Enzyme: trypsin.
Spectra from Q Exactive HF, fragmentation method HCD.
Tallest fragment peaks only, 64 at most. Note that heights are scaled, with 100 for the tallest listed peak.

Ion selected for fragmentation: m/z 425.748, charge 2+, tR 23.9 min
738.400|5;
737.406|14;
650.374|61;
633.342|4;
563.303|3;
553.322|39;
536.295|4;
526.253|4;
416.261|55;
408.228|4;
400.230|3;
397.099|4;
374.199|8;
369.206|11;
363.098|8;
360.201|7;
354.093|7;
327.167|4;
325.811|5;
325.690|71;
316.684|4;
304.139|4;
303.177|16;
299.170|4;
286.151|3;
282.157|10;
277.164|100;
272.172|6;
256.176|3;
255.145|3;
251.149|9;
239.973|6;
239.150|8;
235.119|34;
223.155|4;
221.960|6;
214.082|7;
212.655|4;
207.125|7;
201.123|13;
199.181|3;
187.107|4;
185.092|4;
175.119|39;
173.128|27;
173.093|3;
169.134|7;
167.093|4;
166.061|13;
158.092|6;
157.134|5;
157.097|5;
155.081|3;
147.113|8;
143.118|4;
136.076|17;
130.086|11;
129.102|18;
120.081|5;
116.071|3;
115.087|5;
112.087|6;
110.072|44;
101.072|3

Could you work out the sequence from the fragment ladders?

The precursor at m/z 425.748 with charge 2+ has a neutral mass of 849.481 Da.

y fragments, read from the C-terminus, starting with one water and one proton (19.018):
y1 175.119: +156.101 = R
y2 303.177: +128.058 = Q
y3 416.261: +113.084 = L/I
y4 553.322: +137.061 = H
y5 650.374: +97.052 = P
y6 737.406: +87.032 = S
End of the y ladder to MH+: 113.08 = L/I

The peptide comes out as ISPHLQR, calculated mass 849.482 Da. The mass differences alone cannot distinguish L from I.

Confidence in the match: 99%
Assignments: 101.072 (imm(Q)); 110.072 (imm(H)); 112.087 (imm(R-NH3)); 157.097 (int(SP-CO)); 158.092 (y1-NH3); 173.128 (a2); 175.119 (y1); 185.092 (int(SP)); 201.123 (b2); 207.125 (int(PH-CO)); 223.155 (int(HL-CO)); 235.119 (int(PH)); 251.149 (int(HL)); 277.164 (y4 2+); 286.151 (y2-NH3); 303.177 (y2); 325.690 (y5 2+); 360.201 (y6-H2O 2+); 369.206 (y6 2+); 416.261 (y3); 536.295 (y4-NH3); 553.322 (y4); 633.342 (y5-NH3); 650.374 (y5); 737.406 (y6)